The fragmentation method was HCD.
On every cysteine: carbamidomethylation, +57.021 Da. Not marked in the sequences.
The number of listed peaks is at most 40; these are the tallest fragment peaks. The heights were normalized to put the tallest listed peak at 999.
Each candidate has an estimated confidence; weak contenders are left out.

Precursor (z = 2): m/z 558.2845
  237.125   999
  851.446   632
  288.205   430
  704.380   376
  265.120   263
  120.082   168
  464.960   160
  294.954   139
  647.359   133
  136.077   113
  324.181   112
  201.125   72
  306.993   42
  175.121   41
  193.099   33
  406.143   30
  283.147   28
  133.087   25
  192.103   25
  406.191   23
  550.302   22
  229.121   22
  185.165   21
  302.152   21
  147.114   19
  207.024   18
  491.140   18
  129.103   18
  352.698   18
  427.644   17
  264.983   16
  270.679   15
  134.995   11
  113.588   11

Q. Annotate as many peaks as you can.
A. y1+ +R = 175.121; y2+ +L = 288.205; y4+ +FD = 550.302; y5+ +P = 647.359; y5++ = 324.181; y6+ +G = 704.380; y7+ +F = 851.446; b2+ +TY = 265.120; a2+ = 237.125; internal-DL-CO = 201.125; internal-DL = 229.121; internal-FGP = 302.152; F immonium = 120.082; Y immonium = 136.077

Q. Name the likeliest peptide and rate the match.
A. TYFGPFDLR
Confidence: very high